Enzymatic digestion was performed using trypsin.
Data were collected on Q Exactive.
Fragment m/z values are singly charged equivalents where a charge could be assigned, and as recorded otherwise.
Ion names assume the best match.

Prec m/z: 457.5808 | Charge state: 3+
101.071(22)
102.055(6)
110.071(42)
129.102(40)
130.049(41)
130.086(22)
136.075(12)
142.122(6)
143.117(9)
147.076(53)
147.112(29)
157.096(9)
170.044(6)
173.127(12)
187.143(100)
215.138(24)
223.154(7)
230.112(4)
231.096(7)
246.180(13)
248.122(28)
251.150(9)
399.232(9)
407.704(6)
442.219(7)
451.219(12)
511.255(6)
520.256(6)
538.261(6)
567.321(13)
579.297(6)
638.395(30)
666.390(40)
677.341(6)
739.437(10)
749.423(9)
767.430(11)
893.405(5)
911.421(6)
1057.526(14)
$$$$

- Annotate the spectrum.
    147.112 y(1) +K
  246.180 y(2) +V
  677.341 y(6)
  407.704 y(7) 2+ +H
  451.219 y(8) 2+ +S
  1057.526 y(10) +GV
  215.138 b(2) +TL
  129.102 y(1)-H2O
  130.086 y(1)-NH3
  442.219 y(8)-H2O 2+
  520.256 y(10)-H2O 2+
  187.143 a(2)
  102.055 imm(E)
  110.071 imm(H)

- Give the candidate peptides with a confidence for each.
  - TLVGVSHTNSEVK (0.99)

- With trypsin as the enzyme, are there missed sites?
  The peptide contains none.